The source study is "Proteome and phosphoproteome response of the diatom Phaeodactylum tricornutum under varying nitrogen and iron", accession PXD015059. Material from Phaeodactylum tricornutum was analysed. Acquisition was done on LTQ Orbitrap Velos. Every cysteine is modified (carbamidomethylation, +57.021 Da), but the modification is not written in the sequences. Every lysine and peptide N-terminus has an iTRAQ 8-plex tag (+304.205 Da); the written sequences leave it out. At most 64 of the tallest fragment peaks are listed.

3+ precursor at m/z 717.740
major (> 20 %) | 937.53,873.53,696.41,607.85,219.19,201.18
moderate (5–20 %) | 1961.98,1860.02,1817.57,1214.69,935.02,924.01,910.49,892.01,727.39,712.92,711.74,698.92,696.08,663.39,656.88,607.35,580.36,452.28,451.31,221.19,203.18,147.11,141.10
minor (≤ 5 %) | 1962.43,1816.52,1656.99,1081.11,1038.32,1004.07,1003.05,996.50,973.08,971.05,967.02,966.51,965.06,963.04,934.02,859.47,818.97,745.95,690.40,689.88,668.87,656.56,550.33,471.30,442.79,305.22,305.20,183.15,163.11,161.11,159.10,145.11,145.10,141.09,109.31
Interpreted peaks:
* 451.31 = y1 +K
* 580.36 = y2 +E
* 727.39 = y3 +M[+15.9949]
* 937.53 = y5 +PI
* 452.28 = b1 +F
* 442.79 = b2^2 +K
* 471.30 = b3^2 +G
* 550.33 = b5^2 +GT
* 1214.69 = b6 +D
* 607.85 = b6^2
* 712.92 = b8^2 +PI
* 663.39 = y3-CH4SO
* 873.53 = y5-CH4SO
* 696.41 = parent-CH4SO^3
* 711.74 = parent-H2O^3
* 305.22 = tag ion
Best candidate: FKGGTDPIM[+15.9949]EK
Probability correct: 0.99
Next best: none close
Modifications: oxidation on M9
Monoisotopic mass: 2150.2174 Da
Explained intensity: 49%
Residues whose order the peaks leave open: G4-T5, P7-I8